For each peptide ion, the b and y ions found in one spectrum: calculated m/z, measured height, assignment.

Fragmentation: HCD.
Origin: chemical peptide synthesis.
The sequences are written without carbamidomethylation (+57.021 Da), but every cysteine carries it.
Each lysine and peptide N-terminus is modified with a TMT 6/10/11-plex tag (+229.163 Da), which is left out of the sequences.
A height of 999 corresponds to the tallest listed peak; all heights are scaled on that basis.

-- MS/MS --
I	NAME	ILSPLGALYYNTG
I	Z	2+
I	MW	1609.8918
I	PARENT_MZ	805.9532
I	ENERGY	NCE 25
Peak m/z	rel. int.	annotation
994.650	999	b(8)
1157.713	889	b(9)
881.566	729	b(7)
1320.776	490	b(10)
291.130	160	y(3)
810.529	160	b(6)
543.370	150	b(3)
753.507	130	b(5)
454.193	120	y(4)
456.338	90	b(2)
617.257	90	y(5)
177.087	80	y(2)
1434.819	50	b(11)
343.254	40	b(1)
730.341	20	y(6)
1068.536	20	y(10)

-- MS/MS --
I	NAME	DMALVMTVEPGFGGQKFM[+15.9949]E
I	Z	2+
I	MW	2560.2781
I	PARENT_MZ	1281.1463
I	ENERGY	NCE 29
Peak m/z	rel. int.	annotation
759.427	999	b(5)
1219.626	881	b(9)
660.359	764	b(4)
1342.666	705	y(10)
890.468	529	b(6)
547.275	411	b(3)
991.515	353	b(7)
345.197	235	b(1)
1090.584	235	b(8)
476.238	176	b(2)
1471.709	176	y(11)
1041.524	118	y(7)
799.422	59	y(4)
1060.568	59	b(16)^2
1134.102	59	b(17)^2
1671.825	59	y(13)
1802.865	59	y(14)

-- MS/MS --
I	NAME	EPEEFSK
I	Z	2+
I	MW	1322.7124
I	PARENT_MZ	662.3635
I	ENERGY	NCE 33
Peak m/z	rel. int.	annotation
359.213	999	b(1)
965.514	949	y(6)
610.376	160	y(3)
739.419	150	y(4)
463.308	140	y(2)
483.261	110	y(6)^2
714.351	110	b(4)
376.276	90	y(1)
585.308	80	b(3)
861.419	40	b(5)
868.461	40	y(5)
456.266	30	b(2)

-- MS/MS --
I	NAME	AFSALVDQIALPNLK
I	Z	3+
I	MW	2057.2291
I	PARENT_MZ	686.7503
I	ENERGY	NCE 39
Peak m/z	rel. int.	annotation
700.456	999	y(4)
719.429	739	b(5)
606.345	410	b(4)
818.497	260	b(6)
376.276	250	y(1)
1061.583	210	b(8)
933.524	200	b(7)
489.360	160	y(2)
603.403	160	y(3)
350.731	140	y(4)^2
884.577	120	y(6)
813.540	90	y(5)
535.308	60	b(3)
448.276	40	b(2)
1245.704	40	b(10)
301.207	30	b(1)
1174.667	30	b(9)
407.273	20	y(5)^2
997.661	10	y(7)

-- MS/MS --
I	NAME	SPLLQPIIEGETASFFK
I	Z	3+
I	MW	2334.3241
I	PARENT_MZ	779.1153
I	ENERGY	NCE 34
Peak m/z	rel. int.	annotation
768.482	999	b(5)
523.344	549	y(2)
757.445	380	y(4)
376.276	310	y(1)
640.423	290	b(4)
527.339	270	b(3)
670.413	250	y(3)
978.619	250	b(7)
828.482	150	y(5)
929.529	130	y(6)
1115.593	100	y(8)
317.202	80	b(1)
1091.703	80	b(8)
1244.636	60	y(9)
1357.720	60	y(10)
1058.572	50	y(7)
1220.745	50	b(9)

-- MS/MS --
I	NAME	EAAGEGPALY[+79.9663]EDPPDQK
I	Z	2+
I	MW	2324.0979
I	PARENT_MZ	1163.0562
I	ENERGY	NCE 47
Peak m/z	rel. int.	annotation
359.213	999	b(1)
430.250	719	b(2)
504.334	569	y(2)
501.287	430	b(3)
813.467	410	y(5)
558.308	360	b(4)
687.351	320	b(5)
376.276	310	y(1)
716.414	310	y(4)
744.373	300	b(6)
912.462	130	b(8)
619.361	110	y(3)
841.425	70	b(7)
1025.547	30	b(9)

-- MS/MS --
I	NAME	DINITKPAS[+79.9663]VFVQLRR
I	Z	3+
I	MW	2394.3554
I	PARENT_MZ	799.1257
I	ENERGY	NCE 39
Peak m/z	rel. int.	annotation
175.119	999	y(1)
572.363	679	y(4)
345.197	430	b(1)
685.408	150	b(4)
656.405	140	b(8)^2
458.281	120	b(2)
786.456	110	b(5)
459.288	50	y(7)^2
620.887	40	b(7)^2
1143.714	40	b(6)
331.220	30	y(2)
671.431	30	y(5)
409.753	20	y(6)^2
444.304	20	y(3)
917.568	20	y(7)
818.500	10	y(6)

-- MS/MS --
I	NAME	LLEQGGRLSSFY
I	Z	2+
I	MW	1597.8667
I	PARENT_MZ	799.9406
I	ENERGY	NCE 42
Peak m/z	rel. int.	annotation
343.254	999	b(1)
585.381	769	b(3)
456.338	579	b(2)
713.440	460	b(4)
1256.627	420	y(11)
1014.500	410	y(9)
827.482	290	b(6)
1143.543	250	y(10)
770.461	220	b(5)
886.442	200	y(8)
329.150	160	y(2)
492.295	130	b(7)^2
182.081	90	y(1)
709.404	90	b(11)^2
829.420	60	y(7)
635.869	50	b(10)^2
772.399	50	y(6)

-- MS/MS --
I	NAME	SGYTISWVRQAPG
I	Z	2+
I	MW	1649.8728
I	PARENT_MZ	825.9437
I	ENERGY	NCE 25
Peak m/z	rel. int.	annotation
739.901	999	b(11)^2
640.353	420	b(9)^2
173.092	320	y(2)
900.469	240	y(8)
704.383	210	b(10)^2
317.202	190	b(1)
751.419	190	b(5)
537.287	170	b(3)
638.335	150	b(4)
838.451	140	b(6)
1114.600	120	y(10)
528.289	110	y(5)
788.428	110	b(12)^2
1334.685	110	y(12)
813.437	100	y(7)
1123.599	100	b(8)
374.224	80	b(2)
627.357	80	y(6)
1277.664	70	y(11)
244.129	60	y(3)
1024.530	60	b(7)
639.336	50	y(11)^2
1013.553	50	y(9)

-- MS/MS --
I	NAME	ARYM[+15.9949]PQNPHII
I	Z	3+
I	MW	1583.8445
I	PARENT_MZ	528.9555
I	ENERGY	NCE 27
Peak m/z	rel. int.	annotation
553.784	999	b(7)^2
670.840	910	b(9)^2
245.186	222	y(2)
602.311	200	b(8)^2
496.763	67	b(6)^2
479.298	44	y(4)

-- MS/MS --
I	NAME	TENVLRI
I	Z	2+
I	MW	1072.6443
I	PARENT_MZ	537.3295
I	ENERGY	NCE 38
Peak m/z	rel. int.	annotation
673.372	999	b(4)
574.303	859	b(3)
471.782	579	b(6)^2
786.456	390	b(5)
460.260	290	b(2)
614.398	200	y(5)
331.218	140	b(1)
743.441	140	y(6)
288.203	120	y(2)
132.102	110	y(1)
500.355	60	y(4)
401.287	50	y(3)

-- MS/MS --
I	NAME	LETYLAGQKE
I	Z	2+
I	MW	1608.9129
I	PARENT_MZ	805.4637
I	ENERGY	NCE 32
Peak m/z	rel. int.	annotation
761.435	999	y(5)
690.398	969	y(4)
849.492	849	b(5)
472.297	759	b(2)
736.408	759	b(4)
731.937	729	b(9)^2
920.529	669	b(6)
874.520	659	y(6)
1138.631	659	y(8)
1267.673	659	y(9)
343.254	529	b(1)
573.345	500	b(3)
1037.583	450	y(7)
505.318	400	y(2)
1105.609	280	b(8)
977.551	210	b(7)
633.377	160	y(3)